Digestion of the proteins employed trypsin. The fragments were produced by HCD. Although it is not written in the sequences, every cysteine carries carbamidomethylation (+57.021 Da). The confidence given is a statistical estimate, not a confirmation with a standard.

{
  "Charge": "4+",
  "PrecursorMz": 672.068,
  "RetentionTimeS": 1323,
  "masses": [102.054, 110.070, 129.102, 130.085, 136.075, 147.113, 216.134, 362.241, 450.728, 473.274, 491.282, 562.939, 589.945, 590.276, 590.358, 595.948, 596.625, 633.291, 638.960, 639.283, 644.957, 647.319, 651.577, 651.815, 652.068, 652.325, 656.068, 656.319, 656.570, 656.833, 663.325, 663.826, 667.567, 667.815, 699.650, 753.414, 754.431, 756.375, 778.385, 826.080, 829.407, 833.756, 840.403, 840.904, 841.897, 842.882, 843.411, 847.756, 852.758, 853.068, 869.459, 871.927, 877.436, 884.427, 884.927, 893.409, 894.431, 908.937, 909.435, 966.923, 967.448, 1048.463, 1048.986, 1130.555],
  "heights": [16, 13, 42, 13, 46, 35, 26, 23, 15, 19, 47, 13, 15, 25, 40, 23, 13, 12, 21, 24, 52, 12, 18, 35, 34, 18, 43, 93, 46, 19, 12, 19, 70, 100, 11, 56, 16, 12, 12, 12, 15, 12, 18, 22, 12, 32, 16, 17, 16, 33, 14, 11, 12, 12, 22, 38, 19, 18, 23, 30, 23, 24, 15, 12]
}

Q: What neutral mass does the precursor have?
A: The value is 2684.243 Da, the product of (m/z − 1.00728) and 4.

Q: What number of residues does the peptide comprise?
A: 22 residues in total.

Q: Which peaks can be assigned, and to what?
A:
| m/z | ion |
|---|---|
| 147.11 | y1 +K |
| 362.24 | y3 +SK |
| 491.28 | y4 +E |
| 590.36 | y5 +V |
| 753.41 | y6 +Y |
| 450.73 | y7^2 +M(ox) |
| 1130.56 | y9 +ET |
| 852.76 | y21^3 |
| 756.38 | b7 |
| 869.46 | b8 +I |
| 842.88 | b14^2 |
| 893.41 | b15^2 +T |
| 595.95 | b15^3 |
| 966.92 | b16^2 +M(ox) |
| 644.96 | b16^3 |
| 1048.46 | b17^2 +Y |
| 129.10 | y1-H2O |
| 130.09 | y1-NH3 |
| 473.27 | y4-H2O |
| 639.28 | b6-H2O |
| 102.05 | a1 |
| 656.07 | precursor-CH4SO^4 |
| 667.57 | precursor-H2O^4 |
| 667.82 | precursor-NH3^4 |
| 216.13 | SK internal |
| 110.07 | Imm-H |
| 136.08 | Imm-Y |
| 656.32 | precursor-CH4SO^4 isotope |
| 656.57 | precursor-CH4SO^4 2nd isotope |

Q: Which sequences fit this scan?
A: EGENRAVIHYRDDETM(ox)YVESKK
Certainty: 99%
Other contenders: -

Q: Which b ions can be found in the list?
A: b7, b8, b14, b15, b16 and b17.